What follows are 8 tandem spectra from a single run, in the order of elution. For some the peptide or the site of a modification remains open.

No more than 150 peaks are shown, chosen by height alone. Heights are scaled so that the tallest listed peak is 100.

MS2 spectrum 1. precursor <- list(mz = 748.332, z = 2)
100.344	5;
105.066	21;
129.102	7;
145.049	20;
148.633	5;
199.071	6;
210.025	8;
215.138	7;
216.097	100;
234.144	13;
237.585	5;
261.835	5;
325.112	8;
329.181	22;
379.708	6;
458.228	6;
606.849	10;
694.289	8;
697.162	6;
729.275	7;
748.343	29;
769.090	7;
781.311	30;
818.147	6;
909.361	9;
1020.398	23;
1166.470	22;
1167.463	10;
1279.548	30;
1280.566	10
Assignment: SQLEQQSEDSESK via the M+1 peak
Confidence: near certain, 99%
Modifications: none; Elemental formula: C58H95N17O29; Bonds covered: 7 of 12
Fragment assignments:
- 129.102: y1-H2O
- 199.071: b2-NH3
- 216.097: b2
- 234.144: y2
- 329.181: b3
- 458.228: b4
- 694.289: y6
- 781.311: y7
- 909.361: y8
- 1020.398: y9-NH3
- 1166.470: y10
- 1279.548: y11

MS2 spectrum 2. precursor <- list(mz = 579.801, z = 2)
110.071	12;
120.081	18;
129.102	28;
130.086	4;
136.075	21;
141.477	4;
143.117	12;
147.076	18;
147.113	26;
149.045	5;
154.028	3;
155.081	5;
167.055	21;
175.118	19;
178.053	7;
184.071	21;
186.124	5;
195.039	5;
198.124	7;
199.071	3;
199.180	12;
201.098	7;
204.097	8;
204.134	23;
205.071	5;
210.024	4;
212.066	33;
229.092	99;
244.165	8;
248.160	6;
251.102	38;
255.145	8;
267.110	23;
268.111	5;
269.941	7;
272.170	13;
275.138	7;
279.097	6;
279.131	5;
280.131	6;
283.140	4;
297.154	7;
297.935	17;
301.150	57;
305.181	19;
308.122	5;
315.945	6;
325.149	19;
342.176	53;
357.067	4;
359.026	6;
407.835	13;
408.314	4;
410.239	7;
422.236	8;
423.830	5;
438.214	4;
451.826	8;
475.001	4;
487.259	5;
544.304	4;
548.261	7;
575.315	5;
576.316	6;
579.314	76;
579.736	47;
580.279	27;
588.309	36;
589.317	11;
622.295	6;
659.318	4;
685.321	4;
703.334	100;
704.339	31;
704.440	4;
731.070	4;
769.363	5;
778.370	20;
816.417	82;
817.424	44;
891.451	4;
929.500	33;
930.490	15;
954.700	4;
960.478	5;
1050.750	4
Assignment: NNLIDTNTPR via the M+1 peak
Confidence: near certain, 99%
Modifications: none; Elemental formula: C47H80N16O18; Bonds covered: 7 of 9
Fragment assignments:
- 175.118: y1
- 201.098: a2
- 212.066: b2-NH3
- 229.092: b2
- 255.145: y2-NH3
- 272.170: y2
- 325.149: b3-NH3
- 342.176: b3
- 487.259: y4
- 588.309: y5
- 589.317: y5 M+1
- 685.321: y6-H2O
- 703.334: y6
- 704.339: y6 M+1
- 816.417: y7
- 817.424: y7 M+1
- 929.500: y8

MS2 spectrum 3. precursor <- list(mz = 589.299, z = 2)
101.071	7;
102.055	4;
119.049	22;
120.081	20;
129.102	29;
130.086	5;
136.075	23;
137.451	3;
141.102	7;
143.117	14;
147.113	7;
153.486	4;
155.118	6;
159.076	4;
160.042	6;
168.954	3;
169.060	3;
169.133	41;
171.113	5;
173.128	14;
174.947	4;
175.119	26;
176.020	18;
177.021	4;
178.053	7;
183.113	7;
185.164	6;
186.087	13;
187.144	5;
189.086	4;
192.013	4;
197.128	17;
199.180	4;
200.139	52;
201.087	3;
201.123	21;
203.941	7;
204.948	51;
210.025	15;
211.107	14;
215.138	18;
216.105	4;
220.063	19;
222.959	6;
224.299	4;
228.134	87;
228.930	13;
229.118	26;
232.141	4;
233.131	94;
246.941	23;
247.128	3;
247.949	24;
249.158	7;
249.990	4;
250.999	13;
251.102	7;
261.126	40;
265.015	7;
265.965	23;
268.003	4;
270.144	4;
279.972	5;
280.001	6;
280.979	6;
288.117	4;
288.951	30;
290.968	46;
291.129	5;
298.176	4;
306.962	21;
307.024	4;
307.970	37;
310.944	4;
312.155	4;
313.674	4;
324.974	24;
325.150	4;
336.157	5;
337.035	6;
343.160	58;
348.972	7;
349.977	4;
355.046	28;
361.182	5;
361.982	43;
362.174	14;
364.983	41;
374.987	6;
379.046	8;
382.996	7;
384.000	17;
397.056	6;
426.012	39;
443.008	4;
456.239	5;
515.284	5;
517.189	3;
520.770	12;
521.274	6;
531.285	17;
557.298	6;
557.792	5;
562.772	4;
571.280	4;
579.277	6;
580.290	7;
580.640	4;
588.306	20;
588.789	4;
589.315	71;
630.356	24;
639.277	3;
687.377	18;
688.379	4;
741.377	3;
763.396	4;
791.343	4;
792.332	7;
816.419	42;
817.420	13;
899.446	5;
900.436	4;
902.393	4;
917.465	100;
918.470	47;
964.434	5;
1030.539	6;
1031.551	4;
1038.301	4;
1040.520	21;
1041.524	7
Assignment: M[+15.9949]LTEVNIE[+57.0215]R
Confidence: toss-up, 60%
Close rivals: M[+15.9949]LTE[+57.0215]VNIER (long shot, 15%); other (long shot, 25%)
The peaks do not settle the modification site.
Fragment assignments for the first candidate:
- 102.055: Imm-E
- 175.119: y1
- 197.128: b2-CH4SO
- 233.131: a2
- 261.126: b2
- 298.176: b3-CH4SO
- 325.150: int EVN-H2O
- 343.160: int EVN
- 361.182: y2
- 362.174: b3
- 557.298: p-CH4SO++
- 571.280: y4-NH3
- 580.290: p-H2O++
- 687.377: y5
- 688.379: y5 M+1
- 816.419: y6
- 817.420: y6 M+1
- 900.436: y7-NH3
- 917.465: y7
- 918.470: y7 M+1

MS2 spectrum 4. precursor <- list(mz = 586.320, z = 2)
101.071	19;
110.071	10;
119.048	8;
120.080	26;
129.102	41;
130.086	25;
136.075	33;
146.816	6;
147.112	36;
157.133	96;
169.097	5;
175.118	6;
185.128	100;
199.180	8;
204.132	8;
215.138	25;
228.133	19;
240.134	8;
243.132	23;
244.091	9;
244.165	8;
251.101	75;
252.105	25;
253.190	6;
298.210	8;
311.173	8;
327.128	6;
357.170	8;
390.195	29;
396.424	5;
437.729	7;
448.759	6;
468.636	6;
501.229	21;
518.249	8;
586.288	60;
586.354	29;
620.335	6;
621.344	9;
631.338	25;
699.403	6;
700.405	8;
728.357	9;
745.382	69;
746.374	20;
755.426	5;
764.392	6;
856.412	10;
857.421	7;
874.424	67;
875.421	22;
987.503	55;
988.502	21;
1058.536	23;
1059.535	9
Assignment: LALENLQNQ[+0.9840]K
Confidence: very likely, 85%
Close rivals: LALENLQN[+0.9840]QK (long shot, 15%)
The peaks do not settle the modification site.
Modifications: deamidation on Q9; Elemental formula: C50H86N14O18; Bonds covered: 8 of 9
Fragment assignments for the first candidate:
- 101.071: Imm-Q
- 129.102: y1-H2O
- 130.086: y1-NH3
- 147.112: y1
- 157.133: a2
- 185.128: b2
- 215.138: int LE-CO
- 228.133: int NL
- 243.132: int LE
- 244.091: int EN
- 298.210: b3
- 390.195: y3
- 501.229: y4-NH3
- 518.249: y4
- 631.338: y5
- 728.357: y6-NH3
- 745.382: y6
- 856.412: y7-H2O
- 857.421: y7-H2O M+1
- 874.424: y7
- 875.421: y7 M+1
- 987.503: y8
- 988.502: y8 M+1
- 1058.536: y9
- 1059.535: y9 M+1

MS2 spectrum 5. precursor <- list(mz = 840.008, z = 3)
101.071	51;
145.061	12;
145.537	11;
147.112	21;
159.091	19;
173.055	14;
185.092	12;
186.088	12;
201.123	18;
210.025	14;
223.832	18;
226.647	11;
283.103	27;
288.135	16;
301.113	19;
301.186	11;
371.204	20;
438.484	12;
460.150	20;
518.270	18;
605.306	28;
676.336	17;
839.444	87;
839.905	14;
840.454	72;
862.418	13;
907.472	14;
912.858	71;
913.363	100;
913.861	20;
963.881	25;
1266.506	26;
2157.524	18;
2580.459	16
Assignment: DGQQYTPSC[+57.0215]DVEC[+57.0215]DWASFSHK via the M+1 peak
Confidence: near certain, 99%
Modifications: carbamidomethylation on C9 and carbamidomethylation on C13; Elemental formula: C106H149N29O39S2; Bonds covered: 10 of 20
Fragment assignments:
- 101.071: Imm-Q
- 145.061: a2
- 147.112: y1
- 159.091: Imm-W
- 173.055: b2
- 185.092: int PS
- 186.088: int GQ
- 283.103: b3-H2O
- 301.113: b3
- 371.204: y3
- 460.150: int PSC[+57.0215]D
- 518.270: y4
- 605.306: y5
- 676.336: y6
- 862.418: y7
- 912.858: y15++
- 913.363: y15++ M+1
- 913.861: y15++ M+2
- 1266.506: y10

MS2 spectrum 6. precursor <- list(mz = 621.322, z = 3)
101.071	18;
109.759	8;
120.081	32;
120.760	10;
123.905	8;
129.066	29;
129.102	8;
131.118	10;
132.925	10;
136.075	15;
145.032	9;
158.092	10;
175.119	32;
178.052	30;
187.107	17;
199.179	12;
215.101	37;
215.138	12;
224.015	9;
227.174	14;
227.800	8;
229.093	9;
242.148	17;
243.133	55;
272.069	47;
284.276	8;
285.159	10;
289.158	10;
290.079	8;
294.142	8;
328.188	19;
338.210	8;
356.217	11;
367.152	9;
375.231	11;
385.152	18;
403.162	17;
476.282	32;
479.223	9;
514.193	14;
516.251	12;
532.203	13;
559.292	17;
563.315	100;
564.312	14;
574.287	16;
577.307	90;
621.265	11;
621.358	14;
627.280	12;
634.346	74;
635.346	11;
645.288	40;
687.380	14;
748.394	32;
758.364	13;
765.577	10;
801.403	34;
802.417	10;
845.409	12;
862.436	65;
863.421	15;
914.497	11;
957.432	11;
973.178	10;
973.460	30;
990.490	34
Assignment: EC[+57.0215]LELLLQNNASTSLR via the M+1 peak
Confidence: near certain, 99%
Modifications: carbamidomethylation on C2; Elemental formula: C77H133N23O28S; Bonds covered: 13 of 15
Fragment assignments:
- 101.071: Imm-Q
- 158.092: y1-NH3
- 175.119: y1
- 199.179: int LL-CO
- 215.138: int LE-CO
- 227.174: int LL
- 229.093: int NN
- 242.148: int LQ
- 243.133: int LE
- 272.069: b2-H2O
- 290.079: b2
- 356.217: int LEL
- 375.231: y3
- 385.152: b3-H2O
- 403.162: b3
- 476.282: y4
- 514.193: b4-H2O
- 532.203: b4
- 563.315: y5
- 627.280: b5-H2O
- 634.346: y6
- 635.346: y6 M+1
- 645.288: b5
- 748.394: y7
- 758.364: b6
- 845.409: y8-NH3
- 862.436: y8
- 973.460: y9-NH3
- 990.490: y9

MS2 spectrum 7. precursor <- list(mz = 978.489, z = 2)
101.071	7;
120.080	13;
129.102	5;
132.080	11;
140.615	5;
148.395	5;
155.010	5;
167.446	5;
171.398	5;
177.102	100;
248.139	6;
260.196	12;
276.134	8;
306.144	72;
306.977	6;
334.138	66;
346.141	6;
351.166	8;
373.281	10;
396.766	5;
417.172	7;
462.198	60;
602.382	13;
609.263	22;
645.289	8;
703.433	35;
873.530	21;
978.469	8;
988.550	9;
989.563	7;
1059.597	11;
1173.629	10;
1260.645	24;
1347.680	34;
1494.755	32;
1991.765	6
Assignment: [+57.0215]-FEQFSSNADAVTTQILK
Confidence: likely, 70%
Close rivals: other (long shot, 30%)
Fragment assignments:
- 101.071: Imm-Q
- 120.080: Imm-F
- 129.102: y1-H2O
- 177.102: a1
- 248.139: int QF-CO
- 260.196: y2
- 276.134: int QF
- 306.144: a2
- 334.138: b2
- 373.281: y3
- 462.198: b3
- 602.382: y5
- 609.263: b4
- 703.433: y6
- 873.530: y8
- 988.550: y9
- 1059.597: y10
- 1173.629: y11
- 1347.680: y13
- 1494.755: y14

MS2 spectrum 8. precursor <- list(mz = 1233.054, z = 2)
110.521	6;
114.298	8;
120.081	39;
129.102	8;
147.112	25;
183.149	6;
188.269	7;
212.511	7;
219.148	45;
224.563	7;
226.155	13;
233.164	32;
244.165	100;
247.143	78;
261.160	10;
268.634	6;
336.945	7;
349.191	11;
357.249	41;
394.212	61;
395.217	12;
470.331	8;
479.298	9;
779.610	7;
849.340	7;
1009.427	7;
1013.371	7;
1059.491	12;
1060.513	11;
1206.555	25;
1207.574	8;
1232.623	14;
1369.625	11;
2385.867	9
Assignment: FVFINDDEDYFNC[+57.0215]EGEILPK via the M+1 peak
Confidence: likely, 80%
Close rivals: FVFINDDEDYFN[+0.9840]C[+57.0215]EGEILPK (long shot, 5%)
The extra dalton could be deamidation or an isotope peak.
Fragment assignments for the first candidate:
- 120.081: Imm-F
- 129.102: y1-H2O
- 147.112: y1
- 219.148: a2
- 226.155: y2-H2O
- 233.164: int FI-CO
- 244.165: y2
- 247.143: b2
- 261.160: int FI
- 357.249: y3
- 394.212: b3
- 395.217: b3 M+1
- 470.331: y4

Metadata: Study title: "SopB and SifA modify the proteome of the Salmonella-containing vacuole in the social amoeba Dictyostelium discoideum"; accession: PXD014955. The study's record names Dictyostelium discoideum and Salmonella enterica subsp. enterica serovar Typhimurium str. 14028S. Sample details: fraction: gel slice 1. Digestion protease: trypsin. Note that the data were acquired on Q Exactive with HCD fragmentation.